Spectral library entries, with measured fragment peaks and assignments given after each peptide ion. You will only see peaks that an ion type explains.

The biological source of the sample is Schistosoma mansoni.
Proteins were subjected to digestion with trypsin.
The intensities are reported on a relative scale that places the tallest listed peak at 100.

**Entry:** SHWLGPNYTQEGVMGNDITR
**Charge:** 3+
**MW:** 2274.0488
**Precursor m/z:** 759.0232
      mass  Abundance annotation
  175.1189         22         y1
  212.1033          7    int(PN)
  225.0984         26         b2
  258.1093          4    int(QE)
  269.1250          4   int(GPN)
  276.1664          4         y2
  389.2511         10         y3
  411.1773         33         b3
  418.1391          3  int(MGND)
  496.2685          3         a4
  524.2638         14         b4
  581.2851         16         b5
  618.3175          3         y5
  675.3425         66         y6
  790.3534          5  y14-H2O²⁺
  792.3768         21         b7
  806.3835        100         y7
  905.4494         18         y8
  927.4453          4         a8
  955.4393         18         b8
  962.4714         72         y9
 1038.4719         11     b9-H2O
 1073.5009          4    y10-H2O
 1091.5200         29        y10
 1202.5450         11    y11-NH3
 1219.5693          5        y11
 1320.6216          5        y12
//
Confidence: very high, 99%